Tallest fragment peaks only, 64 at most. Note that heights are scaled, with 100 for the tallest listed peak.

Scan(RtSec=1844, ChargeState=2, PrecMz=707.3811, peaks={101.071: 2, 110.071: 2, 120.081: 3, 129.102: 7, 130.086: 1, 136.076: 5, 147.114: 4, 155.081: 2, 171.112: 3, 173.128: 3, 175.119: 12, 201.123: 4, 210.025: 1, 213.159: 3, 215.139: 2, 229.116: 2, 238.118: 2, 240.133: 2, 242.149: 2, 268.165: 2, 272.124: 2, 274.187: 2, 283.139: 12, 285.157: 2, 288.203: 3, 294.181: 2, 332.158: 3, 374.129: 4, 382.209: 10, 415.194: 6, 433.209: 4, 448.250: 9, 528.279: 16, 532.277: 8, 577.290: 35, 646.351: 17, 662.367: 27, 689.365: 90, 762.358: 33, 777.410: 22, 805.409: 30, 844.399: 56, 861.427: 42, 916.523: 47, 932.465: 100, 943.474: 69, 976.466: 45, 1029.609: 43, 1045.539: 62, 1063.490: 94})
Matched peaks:
| m/z | ion |
|---|---|
| 175.119 | y1 +R |
| 288.203 | y2 +L |
| 762.358 | y6 |
| 861.427 | y7 +V |
| 932.465 | y8 +A |
| 1045.539 | y9 +L |
| 171.112 | b2 +LG |
| 268.165 | b3 +P |
| 528.279 | y4-H2O |
| 844.399 | y7-NH3 |
Top candidate: LGPTLAVTDEELR [99%]
Mods: none; Calculated mass: 1412.7511 Da; Mass error: -2.4 ppm; Cleavages seen: 8 of 12; Protein match: Uncharacterized protein (PPAR00522_LOCUS9858, A0A7S0YJD4); Measured neutral mass: 1412.748 Da; Residues the ladder does not order: L1-G2, T8-E11

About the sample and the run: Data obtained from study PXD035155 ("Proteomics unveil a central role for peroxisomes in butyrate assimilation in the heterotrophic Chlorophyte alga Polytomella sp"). The specimen is from Polytomella sp. SAG 198.80. The sample: strain: SAG 198.80; material: cells; medium: HBP medium with butyrate (1 gC/L); time: exponential growth phase. Digest: trypsin. Mass spectrometer used: Q Exactive HF.